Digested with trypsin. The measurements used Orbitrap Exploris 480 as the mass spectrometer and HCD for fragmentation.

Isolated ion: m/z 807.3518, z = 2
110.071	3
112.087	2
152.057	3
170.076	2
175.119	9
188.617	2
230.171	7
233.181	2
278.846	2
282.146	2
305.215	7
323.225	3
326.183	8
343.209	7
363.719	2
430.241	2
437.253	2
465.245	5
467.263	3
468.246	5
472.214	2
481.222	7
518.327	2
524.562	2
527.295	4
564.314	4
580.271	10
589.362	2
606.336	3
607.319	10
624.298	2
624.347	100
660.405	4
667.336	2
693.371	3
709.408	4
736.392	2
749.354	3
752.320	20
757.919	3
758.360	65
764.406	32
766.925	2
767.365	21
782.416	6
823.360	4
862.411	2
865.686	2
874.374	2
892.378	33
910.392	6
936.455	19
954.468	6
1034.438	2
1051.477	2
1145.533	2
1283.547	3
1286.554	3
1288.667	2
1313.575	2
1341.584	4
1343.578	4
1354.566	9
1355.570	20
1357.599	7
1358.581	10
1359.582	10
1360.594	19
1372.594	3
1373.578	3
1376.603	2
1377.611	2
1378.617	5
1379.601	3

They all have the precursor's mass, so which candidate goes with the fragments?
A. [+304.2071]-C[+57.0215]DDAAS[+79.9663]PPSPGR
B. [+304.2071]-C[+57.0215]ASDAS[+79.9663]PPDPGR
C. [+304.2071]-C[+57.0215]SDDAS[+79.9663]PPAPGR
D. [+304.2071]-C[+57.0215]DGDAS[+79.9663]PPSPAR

Candidate D: [+304.2071]-C[+57.0215]DGDAS[+79.9663]PPSPAR.

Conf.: high, 99%
Fragment matches: y(6) 624.347, p-H3PO4++ 758.360, b(6)-H3PO4 892.378, y(8)-H3PO4 764.406, b(4) 752.320, y(10)-H3PO4 936.455, y(6)-NH3 607.319, b(2) 580.271, y(1) 175.119, y(3)-NH3 326.183, cleaved tag 305.215, y(3) 343.209, b(1) 465.245, b(5) 823.360, y(5) 527.295, y(7)-H3PO4 693.371, y(6)-H2O 606.336, a(1) 437.253, y(11)-H3PO4 1051.477, y(10) 1034.438, PPS internal 282.146, imm. R-NH3 112.087, y(4) 430.241